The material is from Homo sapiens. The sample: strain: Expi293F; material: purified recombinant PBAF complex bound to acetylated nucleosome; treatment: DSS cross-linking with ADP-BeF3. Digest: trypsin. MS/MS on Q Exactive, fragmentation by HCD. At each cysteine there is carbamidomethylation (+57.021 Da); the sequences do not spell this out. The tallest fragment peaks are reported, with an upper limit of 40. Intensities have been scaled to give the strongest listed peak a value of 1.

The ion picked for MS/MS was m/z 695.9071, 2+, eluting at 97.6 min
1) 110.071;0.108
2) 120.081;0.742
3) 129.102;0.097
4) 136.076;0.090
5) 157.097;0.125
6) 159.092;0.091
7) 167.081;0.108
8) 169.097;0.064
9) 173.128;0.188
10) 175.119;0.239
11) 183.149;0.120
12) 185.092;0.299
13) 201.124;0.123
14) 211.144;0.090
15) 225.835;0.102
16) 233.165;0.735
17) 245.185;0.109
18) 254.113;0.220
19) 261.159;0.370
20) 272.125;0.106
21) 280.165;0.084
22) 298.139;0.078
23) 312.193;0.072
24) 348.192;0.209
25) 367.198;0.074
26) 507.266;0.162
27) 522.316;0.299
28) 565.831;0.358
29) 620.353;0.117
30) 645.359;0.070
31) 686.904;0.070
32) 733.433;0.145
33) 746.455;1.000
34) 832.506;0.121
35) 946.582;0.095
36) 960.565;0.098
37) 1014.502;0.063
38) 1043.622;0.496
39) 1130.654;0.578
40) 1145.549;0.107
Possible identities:
#1 FISPSIPITFLR | 85%
Modifications: none | Calculated monoisotopic mass: 1389.8020 Da | Precursor mass error: -1.7 ppm | Matched intensity: 79% | Measured neutral mass: 1389.800 Da | Peptide ends: one end was not made by the enzyme | Residues whose order the peaks leave open: F1-I2, P4-I6, P7-L11
Fragment matches: 175.119 is y(1) | 746.455 is y(6) | 1043.622 is y(9) | 522.316 is y(9) 2+ | 1130.654 is y(10) | 565.831 is y(10) 2+ | 261.159 is b(2) | 348.192 is b(3) | 645.359 is b(6) | 233.165 is a(2) | 686.904 is parent-H2O 2+ | 157.097 is SP-CO internal | 167.081 is SP-H2O internal | 173.128 is IS-CO internal | 183.149 is IP-CO internal | 185.092 is SP internal | 201.124 is IS internal | 211.144 is IP internal | 254.113 is SPS-H2O internal | 272.125 is SPS internal | 312.193 is PIT internal | 120.081 is immonium F